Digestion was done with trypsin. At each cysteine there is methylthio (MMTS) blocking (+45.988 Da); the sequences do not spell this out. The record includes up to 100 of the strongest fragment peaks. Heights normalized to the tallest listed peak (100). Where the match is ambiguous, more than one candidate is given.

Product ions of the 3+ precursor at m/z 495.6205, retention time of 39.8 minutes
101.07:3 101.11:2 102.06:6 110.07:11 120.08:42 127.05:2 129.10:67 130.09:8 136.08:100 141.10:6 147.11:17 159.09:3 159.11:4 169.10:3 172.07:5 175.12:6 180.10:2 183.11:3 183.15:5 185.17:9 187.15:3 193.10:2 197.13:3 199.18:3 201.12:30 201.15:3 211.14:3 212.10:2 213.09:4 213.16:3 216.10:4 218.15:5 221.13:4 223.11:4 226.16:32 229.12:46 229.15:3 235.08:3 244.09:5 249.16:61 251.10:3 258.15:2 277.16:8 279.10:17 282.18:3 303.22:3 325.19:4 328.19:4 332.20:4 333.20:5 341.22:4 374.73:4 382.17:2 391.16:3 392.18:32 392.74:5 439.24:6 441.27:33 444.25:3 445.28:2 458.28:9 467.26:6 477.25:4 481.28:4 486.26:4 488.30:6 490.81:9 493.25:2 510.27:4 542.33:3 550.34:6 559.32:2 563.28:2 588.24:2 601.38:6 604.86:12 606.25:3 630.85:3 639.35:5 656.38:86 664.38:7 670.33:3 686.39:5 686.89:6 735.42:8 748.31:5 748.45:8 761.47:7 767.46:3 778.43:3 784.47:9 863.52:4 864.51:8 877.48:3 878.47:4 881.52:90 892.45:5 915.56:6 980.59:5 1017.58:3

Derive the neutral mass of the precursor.
Mass (neutral) 1483.840 Da, computed as (m/z − 1.00728) × 3.

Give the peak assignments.
136.08 -> imm. Y; 881.52 -> y8; 656.38 -> y6; 129.10 -> y1-H2O; 249.16 -> a2; 229.12 -> internal-DL; 441.27 -> y8++; 392.18 -> b3; 226.16 -> internal-PK; 201.12 -> y2-NH3; 279.10 -> internal-YD; 147.11 -> y1; 604.86 -> y11++; 490.81 -> y9++; 185.17 -> internal-LV-CO; 784.47 -> y7; 864.51 -> y8-NH3; 277.16 -> b2; 130.09 -> y1-NH3; 664.38 -> internal-PKPNIN; 550.34 -> internal-PKPNI; 686.89 -> y12++ isotope; 392.74 -> y7++; 639.35 -> y6-NH3; 980.59 -> y9; 686.39 -> y12++; 218.15 -> y2; 328.19 -> internal-DLV; 332.20 -> y3; 510.27 -> internal-PNINA; 325.19 -> internal-PNI; 197.13 -> internal-VP; 213.16 -> internal-LV; 251.10 -> internal-YD-CO; 559.32 -> y5; 445.28 -> y4; 101.11 -> imm. K; 212.10 -> internal-PN

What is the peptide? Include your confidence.
1) LYDLVPKPNINAK (99%)

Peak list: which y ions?
y1, y2, y3, y4, y5, y6, y7, y8, y9, y11 and y12.

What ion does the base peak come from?
The annotation at m/z 136.08 is imm. Y, which stands for the immonium ion of tyrosine.

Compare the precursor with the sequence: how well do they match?
-0.1 ppm, based on a calculated m/z of 495.6206.